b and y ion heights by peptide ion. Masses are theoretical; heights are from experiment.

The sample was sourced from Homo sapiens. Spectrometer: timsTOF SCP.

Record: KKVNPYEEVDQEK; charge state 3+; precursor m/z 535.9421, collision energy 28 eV
356.266 688 b3
430.237 714 b7++
470.309 965 b4
519.241 999 y4
618.309 84 y5
747.352 411 y6
876.395 235 y7

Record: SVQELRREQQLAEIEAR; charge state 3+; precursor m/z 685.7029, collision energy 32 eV
246.156 840 y2
499.773 999 b8++
557.293 395 b5
563.802 713 b9++
617.325 395 y5
684.373 57 b11++
688.362 872 y6
784.413 573 b13++
801.446 261 y7
905.476 382 b15++

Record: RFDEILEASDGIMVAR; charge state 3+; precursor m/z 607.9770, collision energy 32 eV
345.224 371 y3
419.204 356 b3
452.232 465 b7++
476.265 475 y4
487.751 564 b8++
548.246 737 b4
589.349 435 y5
617.291 623 b11++
646.370 999 y6
661.330 292 b5
761.397 698 y7
774.414 658 b6
848.429 856 y8
903.457 381 b7
919.467 406 y9
974.494 331 b8
1048.509 366 y10
1161.593 415 y11
1176.553 89 b10
1233.575 232 b11
1346.659 59 b12

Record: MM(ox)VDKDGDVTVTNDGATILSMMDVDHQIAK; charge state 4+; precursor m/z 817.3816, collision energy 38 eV
279.083 147 b2
378.152 666 b3
459.293 558 y4
594.281 612 y10++
596.352 101 y5
604.270 999 b11++
694.339 790 y12++
736.300 573 b6
769.329 542 b14++
793.322 619 b7
810.447 256 y7
908.349 170 b8
922.948 790 y17++
979.969 674 y18++
1007.417 674 b9
1030.493 534 y19++
1237.599 527 y23++
1274.587 426 y11